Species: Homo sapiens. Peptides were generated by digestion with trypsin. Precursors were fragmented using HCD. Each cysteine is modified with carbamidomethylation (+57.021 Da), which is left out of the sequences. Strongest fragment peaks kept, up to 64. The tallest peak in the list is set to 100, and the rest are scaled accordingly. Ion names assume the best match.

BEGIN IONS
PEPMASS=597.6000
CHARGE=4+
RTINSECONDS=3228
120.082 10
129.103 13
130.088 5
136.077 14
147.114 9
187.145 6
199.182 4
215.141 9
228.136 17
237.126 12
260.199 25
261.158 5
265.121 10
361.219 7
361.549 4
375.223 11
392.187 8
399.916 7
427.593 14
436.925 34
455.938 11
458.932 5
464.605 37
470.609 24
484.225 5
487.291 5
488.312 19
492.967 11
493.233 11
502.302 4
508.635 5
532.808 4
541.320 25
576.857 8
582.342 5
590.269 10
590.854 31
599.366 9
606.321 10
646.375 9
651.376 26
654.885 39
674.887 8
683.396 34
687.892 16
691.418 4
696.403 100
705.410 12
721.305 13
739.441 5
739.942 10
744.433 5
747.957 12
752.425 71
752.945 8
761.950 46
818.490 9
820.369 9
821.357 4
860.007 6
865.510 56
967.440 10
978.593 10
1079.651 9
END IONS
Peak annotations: 147.11 (y1 +K) | 260.20 (y2 +L) | 375.22 (y3 +D) | 488.31 (y4 +I) | 651.38 (y5 +Y) | 752.43 (y6 +T) | 865.51 (y7 +I) | 978.59 (y8 +L) | 1079.65 (y9 +T) | 860.01 (y15++) | 541.32 (b9++) | 361.22 (b9+++) | 590.85 (b10++ +V) | 654.89 (b11++ +Q) | 436.93 (b11+++) | 705.41 (b12++ +T) | 470.61 (b12+++) | 761.95 (b13++ +L) | 818.49 (b14++ +I) | 129.10 (y1-H2O) | 130.09 (y1-NH3) | 532.81 (b9-NH3++) | 582.34 (b10-NH3++) | 646.38 (b11-NH3++) | 696.40 (b12-H2O++) | 752.95 (b13-H2O++) | 187.15 (TL-CO internal) | 215.14 (TL internal) | 228.14 (VQ internal) | 237.13 (TY-CO internal) | 265.12 (TY internal) | 392.19 (YID internal) | 493.23 (TYID internal) | 136.08 (imm Y)
Candidate: EARRRAVIEVQTLITYIDLK (firm)
Mods: none
Error: +0.5 ppm
Matched intensity: 70%
Taxon: Homo sapiens
Neutral mass: 2386.371 Da